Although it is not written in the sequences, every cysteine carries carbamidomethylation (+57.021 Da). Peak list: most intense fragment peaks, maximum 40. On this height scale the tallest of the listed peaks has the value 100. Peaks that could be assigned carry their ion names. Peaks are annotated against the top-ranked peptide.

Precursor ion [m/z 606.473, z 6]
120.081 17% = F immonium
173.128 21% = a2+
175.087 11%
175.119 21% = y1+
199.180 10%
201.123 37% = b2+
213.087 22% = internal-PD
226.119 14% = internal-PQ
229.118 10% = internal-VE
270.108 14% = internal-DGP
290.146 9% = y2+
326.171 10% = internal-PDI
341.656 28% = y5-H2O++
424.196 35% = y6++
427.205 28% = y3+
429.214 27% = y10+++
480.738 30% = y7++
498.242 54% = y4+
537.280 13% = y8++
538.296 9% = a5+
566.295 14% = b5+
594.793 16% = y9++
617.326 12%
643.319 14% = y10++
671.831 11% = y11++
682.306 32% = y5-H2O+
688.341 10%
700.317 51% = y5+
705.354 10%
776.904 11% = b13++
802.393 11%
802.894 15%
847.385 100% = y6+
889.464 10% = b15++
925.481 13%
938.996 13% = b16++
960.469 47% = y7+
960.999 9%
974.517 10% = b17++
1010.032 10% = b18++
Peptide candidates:
  VTVEHPDKLEEKFPQVAATGDGPDIIFW[Oxidation]AHDR: 0.90
Mods: oxidation on W28
Matched intensity: 88%
Cleavages seen: 18 of 31
From protein: Maltose/maltodextrin-binding periplasmic protein (malE, P0AEX9)
Protein's organism: Escherichia coli

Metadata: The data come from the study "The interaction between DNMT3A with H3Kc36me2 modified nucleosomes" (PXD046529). Source species: Homo sapiens. Experimental condition: material: recombinant DNMT3A1 (1-427) in complex with H3Kc36me2 nucleosomes; treatment: EDC/sulfo-NHS cross-linking; extract: gel bands above DNMT3A1 1-427, tryptic digest. Digest: trypsin. Tandem mass spectra were obtained on Orbitrap Fusion Lumos.